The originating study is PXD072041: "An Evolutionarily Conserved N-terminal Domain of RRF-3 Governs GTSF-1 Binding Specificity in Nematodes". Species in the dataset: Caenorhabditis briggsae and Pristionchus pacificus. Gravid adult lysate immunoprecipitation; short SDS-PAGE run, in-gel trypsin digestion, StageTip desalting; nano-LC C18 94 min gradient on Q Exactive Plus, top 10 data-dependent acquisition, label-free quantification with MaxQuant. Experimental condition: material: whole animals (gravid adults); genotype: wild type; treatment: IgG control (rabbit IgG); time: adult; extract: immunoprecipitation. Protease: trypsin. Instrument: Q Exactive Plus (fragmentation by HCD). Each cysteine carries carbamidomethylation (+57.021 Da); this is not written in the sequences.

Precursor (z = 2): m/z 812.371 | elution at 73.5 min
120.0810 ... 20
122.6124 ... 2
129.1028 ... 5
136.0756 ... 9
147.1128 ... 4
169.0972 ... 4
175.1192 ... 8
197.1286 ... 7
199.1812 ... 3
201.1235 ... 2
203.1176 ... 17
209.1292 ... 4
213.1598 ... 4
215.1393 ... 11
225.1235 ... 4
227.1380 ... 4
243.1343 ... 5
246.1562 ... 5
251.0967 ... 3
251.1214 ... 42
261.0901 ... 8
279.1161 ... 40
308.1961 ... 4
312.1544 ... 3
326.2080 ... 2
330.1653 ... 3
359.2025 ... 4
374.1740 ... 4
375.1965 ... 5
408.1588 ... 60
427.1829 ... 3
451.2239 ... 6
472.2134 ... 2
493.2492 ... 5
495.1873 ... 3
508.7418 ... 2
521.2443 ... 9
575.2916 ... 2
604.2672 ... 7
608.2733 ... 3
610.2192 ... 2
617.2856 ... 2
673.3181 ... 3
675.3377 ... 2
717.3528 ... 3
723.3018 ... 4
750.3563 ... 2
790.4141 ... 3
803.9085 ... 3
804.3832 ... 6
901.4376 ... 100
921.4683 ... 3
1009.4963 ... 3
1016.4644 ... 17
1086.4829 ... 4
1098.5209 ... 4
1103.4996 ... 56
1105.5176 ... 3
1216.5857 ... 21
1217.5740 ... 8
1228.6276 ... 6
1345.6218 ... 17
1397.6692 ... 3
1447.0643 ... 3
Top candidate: FMEISDPSINDEAR, probability 0.99
Modifications: none
Molecular formula: C68H106N18O26S
Calculated monoisotopic mass: 1622.7246 Da
Cleavages seen: 11 of 13
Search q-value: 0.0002
From protein: Uncharacterized protein (WBGene00204191, A0A2A6BNR5)
Location: 96-109
Neutral mass: 1622.727 Da
Order not shown by the fragments: F1-M2, N10-D11
Peak assignments: {"901.4376": "y(8)", "408.1588": "b(3)", "1103.4996": "y(10)", "251.1214": "a(2)", "279.1161": "b(2)", "1216.5857": "y(11)", "120.0810": "imm(F)", "1345.6218": "y(12)", "1016.4644": "y(9)", "215.1393": "internal-EI-CO", "521.2443": "b(4)", "261.0901": "internal-ME", "175.1192": "y(1)", "604.2672": "y(5)", "451.2239": "y(8)^2+", "804.3832": "y(7)", "375.1965": "y(3)", "493.2492": "a(4)", "243.1343": "internal-EI", "246.1562": "y(2)", "225.1235": "internal-EI-H2O", "723.3018": "b(6)", "374.1740": "internal-MEI", "1086.4829": "y(10)-NH3", "717.3528": "y(6)", "312.1544": "internal-EIS-H2O", "330.1653": "internal-EIS", "608.2733": "b(5)", "673.3181": "y(12)^2+", "508.7418": "y(9)^2+", "201.1235": "internal-IS", "472.2134": "y(4)-H2O"}